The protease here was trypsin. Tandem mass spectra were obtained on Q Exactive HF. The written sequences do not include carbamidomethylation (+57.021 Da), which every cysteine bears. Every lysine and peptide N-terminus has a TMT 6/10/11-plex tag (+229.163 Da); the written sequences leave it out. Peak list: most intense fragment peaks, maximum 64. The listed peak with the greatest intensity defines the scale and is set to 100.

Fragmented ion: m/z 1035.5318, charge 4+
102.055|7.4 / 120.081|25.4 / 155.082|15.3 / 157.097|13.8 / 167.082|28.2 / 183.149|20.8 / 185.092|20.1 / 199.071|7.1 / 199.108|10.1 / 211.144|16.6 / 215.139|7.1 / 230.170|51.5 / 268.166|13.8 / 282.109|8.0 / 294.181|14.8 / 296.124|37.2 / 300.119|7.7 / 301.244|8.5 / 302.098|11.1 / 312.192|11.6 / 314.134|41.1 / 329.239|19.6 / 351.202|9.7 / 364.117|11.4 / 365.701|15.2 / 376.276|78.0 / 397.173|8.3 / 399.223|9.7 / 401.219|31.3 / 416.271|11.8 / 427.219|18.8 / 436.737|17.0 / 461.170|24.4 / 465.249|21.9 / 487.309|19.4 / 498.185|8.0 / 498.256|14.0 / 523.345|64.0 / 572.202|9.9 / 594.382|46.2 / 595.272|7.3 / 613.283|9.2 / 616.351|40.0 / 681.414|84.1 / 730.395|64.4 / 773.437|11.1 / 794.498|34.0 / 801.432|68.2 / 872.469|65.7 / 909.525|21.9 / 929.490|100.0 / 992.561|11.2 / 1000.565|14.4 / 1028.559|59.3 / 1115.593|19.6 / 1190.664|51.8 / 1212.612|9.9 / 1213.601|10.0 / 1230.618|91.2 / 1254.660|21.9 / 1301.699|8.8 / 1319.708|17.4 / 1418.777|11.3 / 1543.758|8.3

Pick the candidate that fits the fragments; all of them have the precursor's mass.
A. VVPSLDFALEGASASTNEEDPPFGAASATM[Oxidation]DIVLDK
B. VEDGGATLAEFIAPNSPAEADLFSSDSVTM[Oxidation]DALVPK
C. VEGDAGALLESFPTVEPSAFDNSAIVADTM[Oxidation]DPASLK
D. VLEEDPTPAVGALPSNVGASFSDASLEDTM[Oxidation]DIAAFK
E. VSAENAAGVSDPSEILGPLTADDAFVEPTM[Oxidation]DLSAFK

E, namely VSAENAAGVSDPSEILGPLTADDAFVEPTM[Oxidation]DLSAFK.

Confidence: 0.99
Labelled peaks: y1 (376.276), y2 (523.345), y3 (594.382), y4 (681.414), y5 (794.498), y6 (909.525), y9 (1254.660), b1 (329.239), b2 (416.271), b3 (487.309), b4 (616.351), b5 (730.395), b6 (801.432), b7 (872.469), b8 (929.490), b9 (1028.559), b10 (1115.593), b11 (1230.618), b14 (1543.758), y7-CH4SO (992.561), y9-CH4SO (1190.664), y10-CH4SO (1319.708), y11-CH4SO (1418.777), b11-H2O (1212.612), b11-NH3 (1213.601), a1 (301.244), a6 (773.437), a9 (1000.565), int(GP) (155.082), int(GV) (157.097), int(PS-H2O) (167.082), int(PL-CO) (183.149), int(PS) (185.092), int(PT) (199.108), int(PL) (211.144), int(LT) (215.139), int(LGP) (268.166), int(SDP-H2O) (282.109), int(PLT-H2O) (294.181), int(PSE-H2O) (296.124), int(SDP) (300.119), int(ADD) (302.098), int(PLT) (312.192), int(PSE) (314.134), int(TM[Oxidation]D) (364.117), int(PSEI) (427.219), int(PTM[Oxidation]D) (461.170), int(PLTAD) (498.256), int(PLTADD) (613.283), E immonium (102.055), F immonium (120.081), tag ion (230.170)